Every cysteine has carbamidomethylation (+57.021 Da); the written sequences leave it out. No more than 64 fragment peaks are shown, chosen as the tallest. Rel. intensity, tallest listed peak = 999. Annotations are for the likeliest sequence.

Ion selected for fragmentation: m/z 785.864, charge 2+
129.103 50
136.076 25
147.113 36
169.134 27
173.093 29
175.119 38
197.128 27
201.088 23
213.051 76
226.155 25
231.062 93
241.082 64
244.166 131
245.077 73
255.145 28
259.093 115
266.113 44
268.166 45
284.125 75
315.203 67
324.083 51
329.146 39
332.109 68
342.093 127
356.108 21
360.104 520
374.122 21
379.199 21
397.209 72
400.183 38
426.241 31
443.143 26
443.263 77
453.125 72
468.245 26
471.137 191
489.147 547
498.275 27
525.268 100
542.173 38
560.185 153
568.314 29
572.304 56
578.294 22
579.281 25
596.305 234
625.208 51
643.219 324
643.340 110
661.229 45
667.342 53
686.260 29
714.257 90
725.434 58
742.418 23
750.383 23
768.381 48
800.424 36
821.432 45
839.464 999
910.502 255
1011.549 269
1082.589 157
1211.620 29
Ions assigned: 147.113 (y1 +K), 244.166 (y2 +P), 315.203 (y3 +A), 443.263 (y4 +Q), 572.304 (y5 +E), 643.340 (y6 +A), 742.418 (y7 +V), 839.464 (y8 +P), 910.502 (y9 +A), 1011.549 (y10 +T), 1082.589 (y11 +A), 1211.620 (y12 +E), 231.062 (b2 +(fo)-SD), 360.104 (b3 +E), 489.147 (b4 +E), 560.185 (b5 +A), 661.229 (b6 +T), 129.103 (y1-H2O), 226.155 (y2-H2O), 213.051 (b2-H2O), 342.093 (b3-H2O), 471.137 (b4-H2O), 542.173 (b5-H2O), 643.219 (b6-H2O), 714.257 (b7-H2O), 332.109 (a3), 169.134 (int PV-CO), 173.093 (int AT), 197.128 (int PV), 201.088 (int EA), 241.082 (int EE-H2O), 245.077 (int DE), 259.093 (int EE), 268.166 (int APV), 329.146 (int AEQ), 356.108 (int DEE-H2O), 374.122 (int DEE), 397.209 (int PVAE), 400.183 (int AEQA), 525.268 (int PVAEQ), 596.305 (int PVAEQA)
Putative IDs:
* (fo)-SDEEATAPVAEQAPK (0.70)
* S(fo)DEEATAPVAEQAPK (0.15)
The doubt is over which residue is modified.

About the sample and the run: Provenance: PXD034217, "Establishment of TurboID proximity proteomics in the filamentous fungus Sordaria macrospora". The sample analysed here came from Sordaria macrospora. Sample details: material: mycelium; medium: Sordaria Westergaard's medium with 50 nM biotin and 40 mg/L arginine; time: 4 days growth; treatment: biotin boost 10 µM, 30 min; extract: biotin affinity purification (Strep-Tactin). Protease for the digest: trypsin. These spectra were measured on Q Exactive HF. The peak lists were processed by MaxQuant, which moves fragments of known charge to their 1+ m/z.